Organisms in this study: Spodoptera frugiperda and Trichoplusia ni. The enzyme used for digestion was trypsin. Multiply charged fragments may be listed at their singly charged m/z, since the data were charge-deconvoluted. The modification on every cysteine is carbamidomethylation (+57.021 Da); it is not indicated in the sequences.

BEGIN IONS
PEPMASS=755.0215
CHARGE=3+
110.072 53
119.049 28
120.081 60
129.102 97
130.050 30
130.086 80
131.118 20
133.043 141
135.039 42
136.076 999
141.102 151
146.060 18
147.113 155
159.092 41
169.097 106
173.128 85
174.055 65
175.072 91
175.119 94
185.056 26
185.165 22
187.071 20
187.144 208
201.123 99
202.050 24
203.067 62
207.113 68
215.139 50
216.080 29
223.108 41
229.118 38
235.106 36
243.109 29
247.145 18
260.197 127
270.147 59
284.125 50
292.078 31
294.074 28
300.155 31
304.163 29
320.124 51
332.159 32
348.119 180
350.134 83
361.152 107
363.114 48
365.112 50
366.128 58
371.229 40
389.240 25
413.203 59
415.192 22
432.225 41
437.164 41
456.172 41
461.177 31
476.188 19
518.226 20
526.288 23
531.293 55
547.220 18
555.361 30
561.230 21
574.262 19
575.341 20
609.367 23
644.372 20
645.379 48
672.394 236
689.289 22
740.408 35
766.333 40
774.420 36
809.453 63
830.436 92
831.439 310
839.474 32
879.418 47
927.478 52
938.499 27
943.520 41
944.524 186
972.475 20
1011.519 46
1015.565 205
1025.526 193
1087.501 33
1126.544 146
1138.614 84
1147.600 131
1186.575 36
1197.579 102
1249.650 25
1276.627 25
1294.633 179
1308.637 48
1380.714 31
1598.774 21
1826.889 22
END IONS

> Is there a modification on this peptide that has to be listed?
Yes - dioxidation on W7.

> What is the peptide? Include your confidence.
DSYADLW[+31.9898]NQISEHPSVEIK
Certainty: very likely, 90%

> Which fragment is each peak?
110.072: imm. H
129.102: y1-H2O+
130.086: y1-NH3+
136.076: imm. Y
147.113: y1+
159.092: imm. W
175.072: a2+
185.056: b2-H2O+
203.067: b2+
260.197: y2+
300.155: int. ADL
348.119: b3-H2O+
350.134: int. YAD
366.128: b3+
371.229: y3-H2O+
389.240: y3+
413.203: int. PSVE
437.164: b4+
461.177: int. W[+31.9898]NQ
518.226: int. ADLW[+31.9898]
526.288: int. PSVEI
561.230: int. DLW[+31.9898]N
574.262: int. LW[+31.9898]NQ
575.341: y5+
672.394: y6+
809.453: y7+
938.499: y8+
1025.526: y9+
1138.614: y10+
1249.650: y11-NH3+
1380.714: y12+
1598.774: y13+
1826.889: y15+

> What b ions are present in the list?
b2, b3 and b4.

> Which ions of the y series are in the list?
y1, y2, y3, y5, y6, y7, y8, y9, y10, y12, y13 and y15.

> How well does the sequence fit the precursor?
Calculated m/z: 755.0220; error: -0.6 ppm.

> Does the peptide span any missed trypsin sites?
None were missed.